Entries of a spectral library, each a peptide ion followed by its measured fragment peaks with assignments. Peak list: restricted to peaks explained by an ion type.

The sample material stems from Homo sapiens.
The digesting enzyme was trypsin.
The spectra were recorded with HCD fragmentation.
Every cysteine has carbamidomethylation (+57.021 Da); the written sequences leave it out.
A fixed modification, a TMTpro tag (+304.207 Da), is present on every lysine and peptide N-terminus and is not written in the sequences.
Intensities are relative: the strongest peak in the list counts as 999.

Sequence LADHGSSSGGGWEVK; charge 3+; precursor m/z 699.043
110.071/866 [immonium H],
159.092/136 [immonium W],
305.216/473 [tag ion],
371.213/120 [b4²⁺],
399.727/107 [b5²⁺],
418.301/129 [b1],
451.321/999 [y1],
489.338/99 [b2],
550.393/177 [y2],
604.358/286 [b3],
679.428/159 [y3]
How sure: 99%

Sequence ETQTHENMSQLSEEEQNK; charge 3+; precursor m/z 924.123
110.071/764 [immonium H],
305.215/186 [tag ion],
434.259/189 [b1],
442.235/76 [b5-H2O²⁺],
451.240/292 [b5²⁺],
451.321/408 [y1],
515.760/561 [b6²⁺],
535.306/102 [b2],
563.776/67 [b7-H2O²⁺],
564.273/77 [b7-NH3²⁺],
565.364/442 [y2],
572.781/999 [b7²⁺],
629.795/63 [b8-NH3²⁺],
635.370/59 [a3],
638.302/354 [b8²⁺],
638.803/390 [b8²⁺ 13C],
663.364/348 [b3],
672.812/326 [b9-H2O²⁺],
673.313/419 [b9-H2O²⁺ 13C],
676.396/157 [y3-NH3],
681.820/279 [b9²⁺],
693.422/283 [y3],
736.417/82 [a4],
736.841/217 [b10-H2O²⁺],
737.342/400 [b10-NH3²⁺],
745.847/242 [b10²⁺],
746.348/289 [b10²⁺ 13C],
764.412/607 [b4],
802.389/72 [b11²⁺],
802.890/132 [b11²⁺ 13C],
804.453/70 [y4-H2O],
822.465/276 [y4],
837.400/115 [b12-NH3²⁺],
873.476/79 [a5],
901.473/198 [b5],
951.507/218 [y5],
1030.516/148 [b6],
1080.550/142 [y6],
1144.558/106 [b7],
1150.565/76 [y7-NH3],
1167.582/334 [y7],
1280.665/117 [y8],
1281.670/118 [y8 13C]
How sure: 99%